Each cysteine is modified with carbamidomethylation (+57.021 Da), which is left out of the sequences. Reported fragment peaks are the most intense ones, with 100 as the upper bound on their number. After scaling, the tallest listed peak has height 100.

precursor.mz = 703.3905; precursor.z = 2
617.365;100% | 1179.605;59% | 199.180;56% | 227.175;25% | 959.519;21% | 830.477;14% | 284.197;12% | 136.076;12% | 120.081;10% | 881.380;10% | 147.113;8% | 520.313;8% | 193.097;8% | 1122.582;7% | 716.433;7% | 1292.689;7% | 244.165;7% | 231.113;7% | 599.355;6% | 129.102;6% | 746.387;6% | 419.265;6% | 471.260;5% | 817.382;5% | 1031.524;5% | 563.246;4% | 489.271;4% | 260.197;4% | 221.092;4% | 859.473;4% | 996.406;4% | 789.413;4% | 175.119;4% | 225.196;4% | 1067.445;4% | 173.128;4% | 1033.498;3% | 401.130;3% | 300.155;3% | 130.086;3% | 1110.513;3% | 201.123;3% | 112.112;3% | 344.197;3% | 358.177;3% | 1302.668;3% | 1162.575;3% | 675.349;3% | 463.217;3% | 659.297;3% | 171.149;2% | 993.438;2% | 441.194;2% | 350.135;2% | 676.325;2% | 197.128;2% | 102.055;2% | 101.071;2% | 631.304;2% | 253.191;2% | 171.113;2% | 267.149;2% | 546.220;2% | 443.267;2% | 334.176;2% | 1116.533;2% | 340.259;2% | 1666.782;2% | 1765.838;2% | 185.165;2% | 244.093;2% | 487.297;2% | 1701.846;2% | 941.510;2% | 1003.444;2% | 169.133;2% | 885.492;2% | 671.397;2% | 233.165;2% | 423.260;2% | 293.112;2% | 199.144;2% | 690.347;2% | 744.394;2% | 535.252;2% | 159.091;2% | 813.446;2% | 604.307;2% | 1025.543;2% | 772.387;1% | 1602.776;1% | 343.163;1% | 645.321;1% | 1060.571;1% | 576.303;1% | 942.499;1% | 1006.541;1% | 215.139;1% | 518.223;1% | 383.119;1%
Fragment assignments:
y1 +K 147.113
y2 +L 260.197
y3 +Y 423.260
y4 +P 520.313
y5 +P 617.365
y6 +V 716.433
y7 +N 830.477
y8 +E 959.519
y9 +Y 1122.582
y10 +G 1179.605
y11 +L 1292.689
b2 +LL 227.175
b3 +G 284.197
b5 +YE 576.303
b6 +N 690.347
b7 +V 789.413
y1-H2O 129.102
y1-NH3 130.086
y7-NH3 813.446
y8-H2O 941.510
y8-NH3 942.499
y8-H2O(2+) 471.260
y10-NH3 1162.575
b7-NH3 772.387
a2 199.180
int. VP-CO 169.133
int. LG 171.113
int. GY-CO 193.097
int. VP 197.128
int. GY 221.092
int. EN 244.093
int. YE 293.112
int. LGY 334.176
int. ENV 343.163
int. GYE 350.135
int. PPY 358.177
int. LGYE 463.217
immonium E 102.055
immonium Y 136.076
Suggested sequence: LLGYENVPPYLK (99%)
PTMs: none; Monoisotopic mass: 1404.7653 Da; Error: +0.8 ppm; Backbone bonds with an ion: 11 of 11; Neutral mass: 1404.766 Da

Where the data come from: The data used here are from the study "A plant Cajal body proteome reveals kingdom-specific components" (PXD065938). Species sampled: Nicotiana benthamiana. Recorded for this sample: material: leaf nuclear fractions and isolated Cajal bodies; extract: fluorescence-activated sorted nuclei and particles, crosslink reversed; method: label-free, Orbitrap Exploris 480, top20 HCD; pooled peak list. Protease: trypsin. Multiply charged fragments may be listed at their singly charged m/z, since the data were charge-deconvoluted.